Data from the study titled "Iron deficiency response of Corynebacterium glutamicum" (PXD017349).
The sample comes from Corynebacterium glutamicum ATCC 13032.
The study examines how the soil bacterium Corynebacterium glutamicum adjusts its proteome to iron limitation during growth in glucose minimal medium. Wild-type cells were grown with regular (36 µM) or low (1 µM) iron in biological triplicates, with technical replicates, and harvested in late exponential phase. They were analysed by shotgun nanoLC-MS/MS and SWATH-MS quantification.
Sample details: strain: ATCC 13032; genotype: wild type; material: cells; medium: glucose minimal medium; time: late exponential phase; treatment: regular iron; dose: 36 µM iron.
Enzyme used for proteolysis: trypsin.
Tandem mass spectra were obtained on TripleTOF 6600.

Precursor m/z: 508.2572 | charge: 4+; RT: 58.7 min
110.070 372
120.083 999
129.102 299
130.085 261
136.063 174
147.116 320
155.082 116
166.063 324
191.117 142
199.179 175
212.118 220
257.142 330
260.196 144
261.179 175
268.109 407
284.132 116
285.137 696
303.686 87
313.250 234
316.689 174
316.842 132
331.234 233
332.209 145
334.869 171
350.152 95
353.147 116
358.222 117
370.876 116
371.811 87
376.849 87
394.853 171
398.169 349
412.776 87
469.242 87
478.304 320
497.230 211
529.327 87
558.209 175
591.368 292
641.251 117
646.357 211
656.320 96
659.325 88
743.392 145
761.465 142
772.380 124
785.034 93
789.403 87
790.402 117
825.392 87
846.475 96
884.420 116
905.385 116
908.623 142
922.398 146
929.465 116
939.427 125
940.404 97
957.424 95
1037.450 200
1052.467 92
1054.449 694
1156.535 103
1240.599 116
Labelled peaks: y2 +LK at 260.196; y3 +A at 331.234; y4 +F at 478.304; b2 +FH at 285.137; y1-H2O at 129.102; y1-NH3 at 130.085; a2 at 257.142; PGEN internal at 398.169; imm. H at 110.070; imm. F at 120.083
Shortlist:
* FHPGENVGRGGDDTLFALK (0.60)